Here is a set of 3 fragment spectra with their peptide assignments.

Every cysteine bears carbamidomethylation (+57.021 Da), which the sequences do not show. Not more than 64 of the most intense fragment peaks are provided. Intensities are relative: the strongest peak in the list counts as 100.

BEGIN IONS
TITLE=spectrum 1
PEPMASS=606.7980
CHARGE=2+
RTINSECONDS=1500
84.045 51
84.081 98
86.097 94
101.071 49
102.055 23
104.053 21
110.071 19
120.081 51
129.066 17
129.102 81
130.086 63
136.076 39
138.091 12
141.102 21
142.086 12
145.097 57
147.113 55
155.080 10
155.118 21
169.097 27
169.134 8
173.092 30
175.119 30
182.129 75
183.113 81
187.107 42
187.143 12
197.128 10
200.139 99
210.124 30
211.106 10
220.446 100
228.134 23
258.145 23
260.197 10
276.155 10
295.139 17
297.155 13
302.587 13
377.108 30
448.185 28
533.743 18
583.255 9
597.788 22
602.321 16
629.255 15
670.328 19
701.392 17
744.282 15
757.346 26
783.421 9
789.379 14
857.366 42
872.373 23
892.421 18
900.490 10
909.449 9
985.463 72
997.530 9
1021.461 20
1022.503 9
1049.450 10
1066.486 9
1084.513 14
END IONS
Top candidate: QVLDNLTMEK and a sodium ion in place of a proton (+21.982 Da), position not fixed by the fragments
Confidence in the match: 90%
Protein match: Keratin, type I cytoskeletal 9 (KRT9, P35527); Taxon: Homo sapiens
Fragment ions: immonium Q-NH3 84.05, immonium K-NH3 84.08, immonium L/I 86.10, a1 101.07, immonium M 104.05, y1-H2O 129.10, y1-NH3 130.09, y1 147.11, a2 200.14, b2-H2O 210.12, b2-NH3 211.11, b2 228.13, parent-H2O++ 597.79, y6 757.35, y7 872.37, y8 985.46, b9-NH3 1049.45, b9 1066.49, y9 1084.51

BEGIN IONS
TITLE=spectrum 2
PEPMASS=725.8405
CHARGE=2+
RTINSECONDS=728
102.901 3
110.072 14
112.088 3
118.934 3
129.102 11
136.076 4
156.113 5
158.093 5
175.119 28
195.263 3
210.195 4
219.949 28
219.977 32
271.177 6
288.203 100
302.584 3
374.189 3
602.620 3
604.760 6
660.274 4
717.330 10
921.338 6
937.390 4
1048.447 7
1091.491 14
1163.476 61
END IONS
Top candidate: KNHEEEMKDLR with a sodium ion in place of a proton (+21.982 Da); the site is not settled
Confidence in the match: 90%
Protein match: Keratin, type I cytoskeletal 10 (KRT10, P13645); Taxon: Homo sapiens
Fragment ions: immonium H 110.07, immonium R-NH3 112.09, y1-NH3 158.09, y1 175.12, y2-NH3 271.18, y2 288.20, b5 660.27, parent-NH3++ 717.33, b8 1048.45, b9 1163.48

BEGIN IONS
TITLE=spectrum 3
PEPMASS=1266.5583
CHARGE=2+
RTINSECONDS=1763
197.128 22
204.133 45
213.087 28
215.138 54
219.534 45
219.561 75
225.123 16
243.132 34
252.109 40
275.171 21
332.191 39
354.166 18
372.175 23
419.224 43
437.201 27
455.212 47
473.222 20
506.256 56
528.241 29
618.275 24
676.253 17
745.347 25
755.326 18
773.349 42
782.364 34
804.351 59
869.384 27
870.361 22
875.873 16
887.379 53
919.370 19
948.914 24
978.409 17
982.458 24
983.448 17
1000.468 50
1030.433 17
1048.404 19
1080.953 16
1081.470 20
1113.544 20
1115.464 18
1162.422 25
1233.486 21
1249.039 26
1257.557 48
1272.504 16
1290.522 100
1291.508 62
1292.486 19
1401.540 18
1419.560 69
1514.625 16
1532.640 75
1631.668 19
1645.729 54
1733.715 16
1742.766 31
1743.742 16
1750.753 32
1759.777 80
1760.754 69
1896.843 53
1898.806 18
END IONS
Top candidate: EIETYHNLLEGGQEDFESSGAGK plus a sodium ion in place of a proton (+21.982 Da), site not determined
Confidence in the match: 90%
Protein match: Keratin, type I cytoskeletal 9 (KRT9, P35527); Taxon: Homo sapiens
Fragment ions: y2 204.13, a2 215.14, b2-H2O 225.12, b2 243.13, internal HN 252.11, y3 275.17, y4 332.19, b3-H2O 354.17, b3 372.18, y5 419.22, b4-H2O 455.21, b4 473.22, y6 506.26, b5-H2O 618.28, a6 745.35, b6-H2O 755.33, b6 773.35, y8 782.36, b7-H2O 869.38, b7-NH3 870.36, b15++ 875.87, b7 887.38, y18++ 948.91, b8-H2O 982.46, b8-NH3 983.45, b8 1000.47, y19++ 1030.43, y10 1048.40, b9 1113.54, y12 1233.49, parent-H2O++ 1257.56, y13-H2O 1272.50, y13 1290.52, y14-H2O 1401.54, y14 1419.56, y15-H2O 1514.63, y15 1532.64, y16 1645.73, b15-NH3 1733.72, y17-NH3 1742.77, b15 1750.75, y17 1759.78, y18 1896.84

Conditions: The sample derives from Plasmodium falciparum 3D7. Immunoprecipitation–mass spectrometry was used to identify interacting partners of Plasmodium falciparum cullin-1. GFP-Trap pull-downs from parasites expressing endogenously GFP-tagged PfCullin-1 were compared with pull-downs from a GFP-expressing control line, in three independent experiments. The protease used was trypsin. Fragment spectra were generated by HCD and measured on Q Exactive HF.